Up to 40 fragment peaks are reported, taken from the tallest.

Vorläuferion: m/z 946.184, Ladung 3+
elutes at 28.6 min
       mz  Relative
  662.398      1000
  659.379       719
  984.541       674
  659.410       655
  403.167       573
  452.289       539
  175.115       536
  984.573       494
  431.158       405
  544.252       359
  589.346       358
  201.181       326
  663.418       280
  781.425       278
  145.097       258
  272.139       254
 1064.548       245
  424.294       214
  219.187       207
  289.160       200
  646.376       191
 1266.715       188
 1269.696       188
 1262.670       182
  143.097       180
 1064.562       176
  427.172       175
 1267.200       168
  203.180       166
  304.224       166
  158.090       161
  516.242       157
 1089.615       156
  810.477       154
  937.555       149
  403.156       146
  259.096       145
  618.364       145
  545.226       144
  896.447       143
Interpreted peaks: 158.090 [y1-NH3] | 424.294 [a1] | 452.289 [b1] | 589.346 [b2] | 618.364 [a3] | 659.379 [y7] | 896.447 [b5] | 984.541 [y10] | 1064.548 [b7] | 1089.615 [b15++] | 1262.670 [b9]
Peptide call: (itraq8)-FHGYSPAVVTGK(itraq8)PIDLGGSLGR
ID confidence: probable
Calculated mass: 2835.5857 Da; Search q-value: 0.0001; Precursor neutral mass: 2835.530 Da

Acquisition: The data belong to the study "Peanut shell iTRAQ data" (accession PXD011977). Biological source: Arachis hypogaea. Conditions of this sample: run type: fraction series; material: shell; extract: high-pH reversed-phase peptide fraction; itraq channels: mixed treatment conditions. Digestion was done with trypsin. Instrument of acquisition: TripleTOF 5600.